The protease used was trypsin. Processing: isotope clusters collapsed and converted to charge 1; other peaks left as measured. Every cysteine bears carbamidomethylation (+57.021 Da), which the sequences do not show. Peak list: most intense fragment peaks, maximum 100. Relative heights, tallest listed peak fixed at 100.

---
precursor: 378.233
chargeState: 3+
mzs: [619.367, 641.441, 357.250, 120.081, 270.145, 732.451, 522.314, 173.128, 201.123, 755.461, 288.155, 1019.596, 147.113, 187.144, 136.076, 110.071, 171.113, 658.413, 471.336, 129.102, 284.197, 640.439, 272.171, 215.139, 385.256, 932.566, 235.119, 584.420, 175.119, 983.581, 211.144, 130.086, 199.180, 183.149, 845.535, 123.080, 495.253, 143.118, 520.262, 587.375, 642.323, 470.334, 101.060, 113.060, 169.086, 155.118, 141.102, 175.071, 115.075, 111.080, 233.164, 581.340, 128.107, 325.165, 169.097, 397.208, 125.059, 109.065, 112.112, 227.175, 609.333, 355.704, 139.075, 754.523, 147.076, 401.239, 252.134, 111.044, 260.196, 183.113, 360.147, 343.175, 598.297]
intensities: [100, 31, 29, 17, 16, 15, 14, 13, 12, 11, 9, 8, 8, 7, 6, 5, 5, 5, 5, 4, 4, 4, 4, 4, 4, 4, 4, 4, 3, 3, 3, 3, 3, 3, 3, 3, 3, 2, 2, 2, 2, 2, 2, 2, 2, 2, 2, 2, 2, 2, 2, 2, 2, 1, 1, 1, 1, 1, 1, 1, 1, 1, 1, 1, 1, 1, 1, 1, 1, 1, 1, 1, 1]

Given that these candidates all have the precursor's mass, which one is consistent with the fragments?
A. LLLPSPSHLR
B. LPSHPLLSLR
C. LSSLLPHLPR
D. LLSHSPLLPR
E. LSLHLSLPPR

Answer: C, LSSLLPHLPR.

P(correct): 99%
Fragment annotation: 110.071 is imm(H), 147.076 is int SS-CO, 173.128 is a2, 175.071 is int SS, 175.119 is y1, 183.113 is b2-H2O, 183.149 is int LP-CO, 199.180 is int LL-CO, 201.123 is b2, 211.144 is int LP, 227.175 is int LL, 235.119 is int PH, 270.145 is b3-H2O, 272.171 is y2, 288.155 is b3, 385.256 is y3, 401.239 is b4, 522.314 is y4, 619.367 is y5, 732.451 is y6, 845.535 is y7, 932.566 is y8, 1019.596 is y9